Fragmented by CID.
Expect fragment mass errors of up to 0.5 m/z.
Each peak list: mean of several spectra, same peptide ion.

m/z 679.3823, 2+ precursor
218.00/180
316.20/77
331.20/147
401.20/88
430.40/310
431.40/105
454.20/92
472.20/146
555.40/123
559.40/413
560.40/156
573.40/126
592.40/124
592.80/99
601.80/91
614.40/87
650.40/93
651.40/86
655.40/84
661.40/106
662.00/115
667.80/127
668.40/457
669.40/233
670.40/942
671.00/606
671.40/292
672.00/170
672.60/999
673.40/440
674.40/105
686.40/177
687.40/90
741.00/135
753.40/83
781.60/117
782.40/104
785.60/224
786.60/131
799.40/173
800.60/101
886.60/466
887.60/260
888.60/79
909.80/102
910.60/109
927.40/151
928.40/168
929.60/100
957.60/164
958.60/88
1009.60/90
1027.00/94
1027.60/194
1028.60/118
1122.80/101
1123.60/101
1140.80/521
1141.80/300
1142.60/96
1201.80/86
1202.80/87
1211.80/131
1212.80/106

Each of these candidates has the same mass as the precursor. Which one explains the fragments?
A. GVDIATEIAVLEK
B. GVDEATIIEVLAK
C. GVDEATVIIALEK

B, i.e. GVDEATIIEVLAK.

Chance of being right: 0.99
Assignments:
218.00  y2
331.20  y3
401.20  b4
430.40  y4
431.40  y4 iso1
454.20  b5-H2O
472.20  b5
555.40  b6-H2O
559.40  y5
560.40  y5 iso1
573.40  b6
655.40  y6-NH3
668.40  b7-H2O
669.40  b7-H2O iso1
670.40  p-H2O++
672.60  y6
673.40  y6 iso1
686.40  b7
687.40  b7 iso1
785.60  y7
786.60  y7 iso1
799.40  b8
800.60  b8 iso1
886.60  y8
887.60  y8 iso1
910.60  b9-H2O
928.40  b9
929.60  b9 iso1
957.60  y9
958.60  y9 iso1
1009.60  b10-H2O
1027.60  b10
1028.60  b10 iso1
1140.80  b11
1141.80  b11 iso1
1201.80  y11
1211.80  b12
1212.80  b12 iso1